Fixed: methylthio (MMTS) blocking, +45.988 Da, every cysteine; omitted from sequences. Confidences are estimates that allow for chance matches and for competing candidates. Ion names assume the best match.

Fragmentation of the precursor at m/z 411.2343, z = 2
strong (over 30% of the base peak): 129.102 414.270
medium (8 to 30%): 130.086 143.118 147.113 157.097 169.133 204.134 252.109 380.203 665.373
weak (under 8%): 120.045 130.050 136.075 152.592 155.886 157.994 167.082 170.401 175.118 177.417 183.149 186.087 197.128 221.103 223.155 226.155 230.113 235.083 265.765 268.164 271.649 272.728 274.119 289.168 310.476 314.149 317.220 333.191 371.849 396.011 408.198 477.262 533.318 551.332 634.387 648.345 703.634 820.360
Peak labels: 129.102 a2, 130.086 y1-NH3, 147.113 y1, 157.097 b2, 204.134 y2, 252.109 internal NH, 268.164 internal PLG, 317.220 y3, 333.191 y6(2+), 380.203 a4, 408.198 b4, 414.270 y4, 551.332 y5, 648.345 y6-NH3, 665.373 y6
Sequence: GVNHPLGK [high]
Modifications: none; Explained intensity: 60%; From protein: 3-dehydroquinate synthase (AXG93_4324s1570, A0A176W020); Position in protein: 249-256; Species: Marchantia polymorpha; Cleavage: one end was not made by the enzyme; Residues whose order the peaks leave open: G1-V2

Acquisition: Organism(s): Marchantia polymorpha. The peptides come from proteins digested with trypsin. The peptide ions were fragmented by HCD; the mass spectrometer was Orbitrap Exploris 480.